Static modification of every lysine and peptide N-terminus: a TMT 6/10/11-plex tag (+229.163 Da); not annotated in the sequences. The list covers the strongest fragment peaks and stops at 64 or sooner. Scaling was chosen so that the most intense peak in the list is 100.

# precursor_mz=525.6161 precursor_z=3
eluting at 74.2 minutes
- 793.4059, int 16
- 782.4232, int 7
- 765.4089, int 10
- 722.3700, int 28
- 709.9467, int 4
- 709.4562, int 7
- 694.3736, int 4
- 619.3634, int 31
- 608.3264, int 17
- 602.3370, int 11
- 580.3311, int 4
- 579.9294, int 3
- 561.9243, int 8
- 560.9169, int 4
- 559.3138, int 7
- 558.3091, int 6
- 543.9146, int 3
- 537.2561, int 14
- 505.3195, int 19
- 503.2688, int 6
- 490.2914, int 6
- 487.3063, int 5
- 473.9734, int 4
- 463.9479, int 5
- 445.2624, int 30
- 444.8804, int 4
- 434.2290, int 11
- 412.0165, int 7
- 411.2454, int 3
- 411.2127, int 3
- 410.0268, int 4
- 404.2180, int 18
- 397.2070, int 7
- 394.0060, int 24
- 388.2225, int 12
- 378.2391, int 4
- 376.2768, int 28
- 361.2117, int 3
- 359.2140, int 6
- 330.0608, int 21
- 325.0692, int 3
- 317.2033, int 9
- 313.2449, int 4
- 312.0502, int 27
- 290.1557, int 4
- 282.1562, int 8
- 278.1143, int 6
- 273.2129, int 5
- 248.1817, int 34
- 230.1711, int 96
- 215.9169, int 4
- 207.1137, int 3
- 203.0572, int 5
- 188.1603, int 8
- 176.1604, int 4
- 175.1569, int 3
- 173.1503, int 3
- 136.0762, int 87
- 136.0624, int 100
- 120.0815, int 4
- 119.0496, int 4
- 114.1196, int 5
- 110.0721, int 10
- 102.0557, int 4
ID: SQYNAYNEK (99%)
PTMs: only the fixed ones | Chemical formula: C64[13C]8H109N15[15N]2O22 | Theoretical neutral mass: 1573.8142 Da | Share of listed intensity explained: 48% | From protein: Methylsterol monooxygenase 1 (MSMO1, Q15800) | Protein's organism: Homo sapiens | Precursor neutral mass: 1573.826 Da
Matched peaks: y_1 (376.2768), y_2 (505.3195), y_3 (619.3634), y_4 (782.4232), b_1 (317.2033), b_2 (445.2624), b_3 (608.3264), b_4 (722.3700), b_5 (793.4059), y_2-H2O (487.3063), y_3-NH3 (602.3370), a_3 (580.3311), a_4 (694.3736), a_5 (765.4089), imm(E) (102.0557), imm(Y) (136.0762), cleaved tag (230.1711)

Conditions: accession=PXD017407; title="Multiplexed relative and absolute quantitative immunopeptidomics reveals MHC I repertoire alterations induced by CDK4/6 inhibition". Species sampled: Homo sapiens. The study develops a quantitative immunopeptidomics platform that uses heavy isotope-coded peptide MHC standards and TMT multiplexing to measure MHC class I peptide repertoire changes. Melanoma cell lines were treated with the CDK4/6 inhibitor palbociclib (1 or 10 µM, 72 h) or DMSO, with three biological replicates per condition pooled into TMT 6-plex runs; interferon-gamma stimulation was also profiled. Recorded for this sample: strain: SK-MEL-28; material: cultured cells; extract: MHC class I immunoprecipitated peptides. Digest: trypsin. The fragmentation method was HCD, and the measurements were made on Q Exactive HF.